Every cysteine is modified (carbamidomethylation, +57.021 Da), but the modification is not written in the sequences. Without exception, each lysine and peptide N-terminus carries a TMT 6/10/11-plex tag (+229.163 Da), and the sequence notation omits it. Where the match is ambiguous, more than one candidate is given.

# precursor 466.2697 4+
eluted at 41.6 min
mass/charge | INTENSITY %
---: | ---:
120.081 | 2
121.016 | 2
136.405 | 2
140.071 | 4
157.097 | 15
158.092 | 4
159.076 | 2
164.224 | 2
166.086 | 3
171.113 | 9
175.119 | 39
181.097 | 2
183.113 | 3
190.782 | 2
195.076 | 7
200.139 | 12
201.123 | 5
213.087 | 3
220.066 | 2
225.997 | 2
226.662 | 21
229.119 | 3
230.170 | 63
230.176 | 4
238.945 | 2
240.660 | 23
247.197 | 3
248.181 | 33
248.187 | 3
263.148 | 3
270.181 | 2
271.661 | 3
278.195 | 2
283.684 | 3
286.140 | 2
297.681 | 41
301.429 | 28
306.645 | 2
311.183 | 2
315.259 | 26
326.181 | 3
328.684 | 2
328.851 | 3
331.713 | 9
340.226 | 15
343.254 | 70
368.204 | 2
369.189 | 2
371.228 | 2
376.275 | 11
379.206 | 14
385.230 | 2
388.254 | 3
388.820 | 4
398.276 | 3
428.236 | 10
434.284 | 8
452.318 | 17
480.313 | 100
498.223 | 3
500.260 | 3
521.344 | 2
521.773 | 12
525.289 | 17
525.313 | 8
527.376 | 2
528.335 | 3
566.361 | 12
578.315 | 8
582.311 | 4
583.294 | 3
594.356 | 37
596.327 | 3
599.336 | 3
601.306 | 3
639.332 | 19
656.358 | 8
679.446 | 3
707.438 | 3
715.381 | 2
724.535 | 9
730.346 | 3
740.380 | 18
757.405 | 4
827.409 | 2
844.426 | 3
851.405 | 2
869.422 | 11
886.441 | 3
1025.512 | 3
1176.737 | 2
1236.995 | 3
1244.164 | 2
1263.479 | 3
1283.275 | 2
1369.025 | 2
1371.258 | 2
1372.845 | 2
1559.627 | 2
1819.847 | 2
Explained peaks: 175.119 y1 +R; 271.661 y5²⁺; 599.336 y6 +G; 656.358 y7 +G; 328.684 y7²⁺; 757.405 y8 +T; 379.206 y8²⁺; 886.441 y9 +E; 521.773 y11²⁺ +GV; 578.315 y12²⁺ +L; 343.254 b1 +L; 480.313 b2 +H; 240.660 b2²⁺; 594.356 b3 +N; 297.681 b3²⁺; 707.438 b4 +I; 158.092 y1-NH3; 428.236 y4-NH3; 525.289 y5-NH3; 263.148 y5-NH3²⁺; 582.311 y6-NH3; 639.332 y7-NH3; 740.380 y8-NH3; 869.422 y9-NH3; 1025.512 y11-NH3; 315.259 a1; 452.318 a2; 566.361 a3; 679.446 a4; 157.097 int GV; 159.076 int TG; 171.113 int LG; 201.123 int VE-CO; 229.119 int VE; 270.181 int LGV; 286.140 int GVE; 368.204 int PGGR; 230.170 whole tag
Best hit: LHNILGVETGGPGGRR
Reliability: confident
Modifications: only the fixed ones; Formula: C77[13C]4H137N26[15N]O23; Monoisotopic mass: 1861.0485 Da; Mass error: +0.6 ppm; Share of listed intensity explained: 68%; Bond coverage: 11 of 15; Organism: Mus musculus; Residues the ladder does not order: G6-V7, P12-R15

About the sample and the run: Source species: Mus musculus. Insoluble proteome of hippocampus from 12-month-old wild-type and N40K transgenic mice (splicing-related Alzheimer's disease model) was profiled to find protein changes in insoluble fractions. Samples were TMT-multiplexed and fractionated by basic pH reverse-phase chromatography before LC-MS/MS. Protease for the digest: trypsin. Note that the data were acquired on Q Exactive HF with HCD fragmentation.